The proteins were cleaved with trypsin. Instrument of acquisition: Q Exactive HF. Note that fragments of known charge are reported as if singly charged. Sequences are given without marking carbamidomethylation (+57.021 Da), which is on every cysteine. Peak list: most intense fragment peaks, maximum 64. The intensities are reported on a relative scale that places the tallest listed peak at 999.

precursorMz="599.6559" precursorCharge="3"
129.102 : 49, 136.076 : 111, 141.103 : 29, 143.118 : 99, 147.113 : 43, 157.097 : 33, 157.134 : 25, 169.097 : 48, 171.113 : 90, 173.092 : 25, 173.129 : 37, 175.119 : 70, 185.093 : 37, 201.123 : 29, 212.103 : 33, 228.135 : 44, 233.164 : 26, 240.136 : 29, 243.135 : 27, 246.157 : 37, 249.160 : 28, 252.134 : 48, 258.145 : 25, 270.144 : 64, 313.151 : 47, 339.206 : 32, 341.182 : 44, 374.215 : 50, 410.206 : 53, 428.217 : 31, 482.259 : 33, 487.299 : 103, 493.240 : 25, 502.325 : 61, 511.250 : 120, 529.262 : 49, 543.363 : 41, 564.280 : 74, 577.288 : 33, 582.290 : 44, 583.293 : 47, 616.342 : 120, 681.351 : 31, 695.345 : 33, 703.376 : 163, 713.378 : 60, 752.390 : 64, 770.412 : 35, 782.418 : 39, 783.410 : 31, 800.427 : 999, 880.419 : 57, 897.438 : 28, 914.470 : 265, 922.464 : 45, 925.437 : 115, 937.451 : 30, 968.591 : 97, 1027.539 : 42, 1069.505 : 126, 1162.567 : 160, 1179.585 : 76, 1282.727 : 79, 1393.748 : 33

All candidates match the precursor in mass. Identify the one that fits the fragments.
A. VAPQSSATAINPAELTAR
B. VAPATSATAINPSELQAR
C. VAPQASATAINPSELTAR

B = VAPATSATAINPSELQAR.

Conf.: 99%
Fragment ions:
y7 800.427
y8 914.470
y6 703.376
y5 616.342
y4 487.299
a2 143.118
b2 171.113
y1 175.119
b9-H2O 752.390
internal-PAT 270.144
y3 374.215
internal-PATSAT 529.262
internal-AP 169.097
internal-PAT-H2O 252.134
internal-IN 228.135
internal-APAT 341.182
y7-H2O 782.418
y2 246.157
internal-PS 185.093
b9 770.412
internal-NP 212.103
internal-PS-CO 157.097
b4 339.206
internal-PATSA 428.217
b8-H2O 681.351
internal-AP-CO 141.103
internal-APA 240.136
y8-NH3 897.438
internal-EL 243.135
internal-AT 173.092